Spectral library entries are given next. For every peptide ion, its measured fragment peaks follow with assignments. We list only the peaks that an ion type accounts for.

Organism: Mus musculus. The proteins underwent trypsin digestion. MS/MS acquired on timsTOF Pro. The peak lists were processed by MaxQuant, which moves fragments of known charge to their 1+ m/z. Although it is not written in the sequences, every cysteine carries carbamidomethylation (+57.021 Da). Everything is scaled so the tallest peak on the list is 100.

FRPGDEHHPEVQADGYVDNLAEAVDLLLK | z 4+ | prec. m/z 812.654
373.277[5] y3, 488.719[5] b8^2, 601.385[16] y5, 601.759[5] b10^2, 684.321[5] b6-H2O, 700.452[16] y6, 771.499[34] y7, 808.390[13] precursor-NH3^4,
839.376[9] b7, 882.526[5] y8-H2O, 900.540[66] y8, 971.574[100] y9, 976.438[15] b8, 1082.480[37] b19^2, 1198.686[10] y11, 1313.740[5] y12,
1429.663[22] b12, 1500.692[5] b13, 1672.739[9] b15, 1807.818[22] a16, 1835.814[96] b16, 1934.881[27] b17, 2049.912[77] b18, 2277.033[40] b20,
2331.072[8] b21-NH3
Confidence: 0.99